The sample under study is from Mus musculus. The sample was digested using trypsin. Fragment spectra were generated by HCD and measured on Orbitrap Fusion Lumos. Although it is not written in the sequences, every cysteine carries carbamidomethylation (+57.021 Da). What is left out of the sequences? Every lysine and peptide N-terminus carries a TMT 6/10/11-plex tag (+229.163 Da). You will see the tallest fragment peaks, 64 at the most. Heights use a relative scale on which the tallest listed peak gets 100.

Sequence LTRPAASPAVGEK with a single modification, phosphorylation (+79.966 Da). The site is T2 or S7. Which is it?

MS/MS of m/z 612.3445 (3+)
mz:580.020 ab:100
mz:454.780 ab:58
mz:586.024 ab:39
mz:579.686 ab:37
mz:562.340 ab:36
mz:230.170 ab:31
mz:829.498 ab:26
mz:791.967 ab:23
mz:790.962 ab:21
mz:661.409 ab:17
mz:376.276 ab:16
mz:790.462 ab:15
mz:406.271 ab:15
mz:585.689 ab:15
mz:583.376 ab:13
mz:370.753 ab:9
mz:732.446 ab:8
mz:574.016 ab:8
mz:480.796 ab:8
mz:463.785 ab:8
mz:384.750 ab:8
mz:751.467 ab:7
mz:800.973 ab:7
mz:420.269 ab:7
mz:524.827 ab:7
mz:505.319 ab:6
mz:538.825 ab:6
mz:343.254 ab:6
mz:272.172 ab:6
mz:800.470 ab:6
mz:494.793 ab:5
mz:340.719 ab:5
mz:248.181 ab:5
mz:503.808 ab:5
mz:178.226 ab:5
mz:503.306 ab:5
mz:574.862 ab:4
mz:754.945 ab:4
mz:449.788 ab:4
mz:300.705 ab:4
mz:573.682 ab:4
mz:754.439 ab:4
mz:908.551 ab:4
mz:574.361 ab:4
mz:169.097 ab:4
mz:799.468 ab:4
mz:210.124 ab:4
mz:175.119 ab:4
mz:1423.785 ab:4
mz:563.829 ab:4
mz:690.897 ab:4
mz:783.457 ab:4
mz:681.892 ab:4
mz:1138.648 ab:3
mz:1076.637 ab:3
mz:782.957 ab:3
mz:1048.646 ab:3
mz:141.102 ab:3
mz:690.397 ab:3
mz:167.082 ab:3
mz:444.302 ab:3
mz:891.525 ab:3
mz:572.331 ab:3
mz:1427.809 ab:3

There is a fit between b3^2 at 300.705, b5^2 at 384.750 and b6^2 at 420.269 and S7, and none between b3^2 at 300.705, b5^2 at 384.750 and b6^2 at 420.269 and T2. The answer is S7, corresponding to LTRPAAS(ph)PAVGEK.

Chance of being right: 0.99
Fragment ions:
230.170	whole tag
300.705	b3^2
340.719	b4-17^2
343.254	b1
376.276	y1
384.750	b5^2
420.269	b6^2
444.302	b2
454.780	b7-98^2
503.306	b8-98^2
503.808	b8-98^2 M+1
505.319	y2
538.825	b9-98^2
562.340	y3
579.686	precursor-98^3
583.376	b3-17
661.409	y4
732.446	y5
751.467	b5-17
829.498	y6
908.551	b7-98
1076.637	b9-98